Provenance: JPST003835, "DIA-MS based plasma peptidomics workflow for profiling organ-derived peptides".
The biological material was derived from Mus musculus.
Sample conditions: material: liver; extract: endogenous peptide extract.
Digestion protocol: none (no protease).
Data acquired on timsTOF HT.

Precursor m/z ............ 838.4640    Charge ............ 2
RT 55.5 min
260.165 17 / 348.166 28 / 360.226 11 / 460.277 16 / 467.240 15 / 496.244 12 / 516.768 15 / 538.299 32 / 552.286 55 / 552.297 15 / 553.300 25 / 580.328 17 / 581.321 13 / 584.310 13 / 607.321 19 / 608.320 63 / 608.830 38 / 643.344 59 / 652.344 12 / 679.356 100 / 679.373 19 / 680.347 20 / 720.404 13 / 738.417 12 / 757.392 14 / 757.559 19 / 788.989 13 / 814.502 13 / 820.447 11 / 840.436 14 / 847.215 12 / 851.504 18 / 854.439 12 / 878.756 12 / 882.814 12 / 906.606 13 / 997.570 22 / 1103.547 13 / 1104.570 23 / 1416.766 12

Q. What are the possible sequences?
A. (-17.03)-QHVFLAPQQALSLLQ (0.99)

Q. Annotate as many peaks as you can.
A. y4 460.277; y9 997.570; b3 348.166; b5 608.320; b6 679.356; b9 2+ 516.768; b10 2+ 552.286; b11 2+ 608.830; b12 2+ 652.344; b13 1416.766; b12-H2O 2+ 643.344; a5 580.328; internal VFL 360.226; internal PQQAL 538.299

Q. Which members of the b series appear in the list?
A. b3, b5, b6, b9, b10, b11, b12 and b13.

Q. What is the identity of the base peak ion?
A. m/z 679.356 is identified as b6, representing the first 6 residues (QHVFLA), charge 1+.